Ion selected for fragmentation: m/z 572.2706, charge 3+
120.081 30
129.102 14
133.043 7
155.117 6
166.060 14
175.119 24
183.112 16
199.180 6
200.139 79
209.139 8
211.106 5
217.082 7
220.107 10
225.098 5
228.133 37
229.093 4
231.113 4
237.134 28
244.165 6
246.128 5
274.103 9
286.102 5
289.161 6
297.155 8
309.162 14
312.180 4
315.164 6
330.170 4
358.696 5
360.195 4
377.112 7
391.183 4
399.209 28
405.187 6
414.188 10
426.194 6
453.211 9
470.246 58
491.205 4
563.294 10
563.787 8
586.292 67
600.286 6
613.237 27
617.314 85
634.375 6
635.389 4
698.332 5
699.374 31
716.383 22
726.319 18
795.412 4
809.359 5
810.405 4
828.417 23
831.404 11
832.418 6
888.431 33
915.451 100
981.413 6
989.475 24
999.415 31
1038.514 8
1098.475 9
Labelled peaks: 175.119 y1, 312.180 y2, 399.209 y3, 470.246 y4, 617.314 y5, 309.162 y5++, 716.383 y6, 358.696 y6++, 831.404 y7, 888.431 y8, 989.475 y9, 237.134 b2, 453.211 b4, 613.237 b5, 726.319 b6, 414.188 b7++, 999.415 b9, 1098.475 b10, 600.286 y5-NH3, 809.359 b7-H2O, 405.187 b7-H2O++, 981.413 b9-H2O, 491.205 b9-H2O++, 209.139 a2, 698.332 a6, 217.082 internal SE, 225.098 internal HS, 274.103 internal TGD, 377.112 internal SEC[+57.0215], 120.081 imm F, 133.043 imm C(cam)
Candidate: VHSEC[+57.0215]LTGDVFASHR [secure]
Mods: carbamidomethylation on C5
Elemental formula: C72H111N23O24S
Cleavages seen: 12 of 14
Protein match: Riboflavin biosynthesis protein RibBA (ribBA, A0ABM5LY42)
Precursor neutral mass: 1713.790 Da
Residues whose order the peaks leave open: V1-H2, S3-E4
Another precursor seems to contribute: NLSELPENAR (2+), giving 228.133 b2, 315.164 b3, 586.292 y5, 699.374 y6, 828.417 y7, 915.451 y8

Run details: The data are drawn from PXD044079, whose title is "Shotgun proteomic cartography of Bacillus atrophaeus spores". Sampled organism(s): Bacillus atrophaeus ATCC 9372. Conditions of this sample: strain: ATCC 9372; material: spores; extract: SDS-PAGE single band, trypsin digest. Digestion enzyme: trypsin. The spectra were recorded on Q Exactive HF.